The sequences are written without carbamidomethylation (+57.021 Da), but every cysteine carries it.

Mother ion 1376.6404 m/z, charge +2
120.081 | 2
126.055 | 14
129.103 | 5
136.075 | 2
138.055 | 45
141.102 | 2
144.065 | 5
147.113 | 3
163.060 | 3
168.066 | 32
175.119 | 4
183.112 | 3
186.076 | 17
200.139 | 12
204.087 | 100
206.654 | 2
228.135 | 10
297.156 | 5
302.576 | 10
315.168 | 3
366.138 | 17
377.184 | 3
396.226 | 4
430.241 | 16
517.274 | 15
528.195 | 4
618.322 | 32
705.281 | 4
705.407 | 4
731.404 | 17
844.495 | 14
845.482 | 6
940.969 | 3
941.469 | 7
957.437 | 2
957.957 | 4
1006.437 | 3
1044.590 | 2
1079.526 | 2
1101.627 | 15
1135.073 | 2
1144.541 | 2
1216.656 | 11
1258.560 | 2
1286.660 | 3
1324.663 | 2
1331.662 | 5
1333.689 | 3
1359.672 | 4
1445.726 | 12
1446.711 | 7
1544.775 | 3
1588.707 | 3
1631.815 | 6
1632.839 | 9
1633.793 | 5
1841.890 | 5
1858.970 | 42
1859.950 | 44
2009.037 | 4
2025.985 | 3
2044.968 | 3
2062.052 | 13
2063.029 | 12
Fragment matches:
175.12 → y1 +R
430.24 → y4 +PTG
517.27 → y5 +S
618.32 → y6 +T
731.40 → y7 +I
844.50 → y8 +L
1101.63 → y11 +GSI
1216.66 → y12 +D
1445.73 → y14 +ND
1631.82 → y16 +SV
228.14 → b2 +NI
315.17 → b3 +S
297.16 → b3-H2O
396.23 → b4-H2O
1324.66 → b13-H2O
200.14 → a2
138.06 → HexNAc fragment
144.07 → HexNAc fragment
168.07 → HexNAc-2H2O
186.08 → HexNAc-H2O
204.09 → HexNAc
366.14 → HexHexNAc
528.20 → Hex2HexNAc
1858.97 → Y0
2062.05 → Y1
Candidates, best first:
- N[Glycan:HexNAc2Hex3]ISVNDDGSILITSPTGR selected as M+1: 0.90
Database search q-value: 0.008 | Precursor neutral mass: 2751.266 Da (M+1 peak) | Residues the ladder does not order: N1-I2, N5-D6, G8-I10, P15-G17

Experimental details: The sample is from Tenebrio molitor. The study profiles the proteomes of adult yellow mealworm gonads to follow reproductive ageing. Ovaries and testes were taken from one eclosion cohort at 1, 20 and 50 days after eclosion: newly emerged adults, peak oviposition and post-peak. Sample details: material: ovary; time: 1 days post-eclosion. The enzyme used for digestion was trypsin. Instrument = Q Exactive HF; fragmentation = HCD.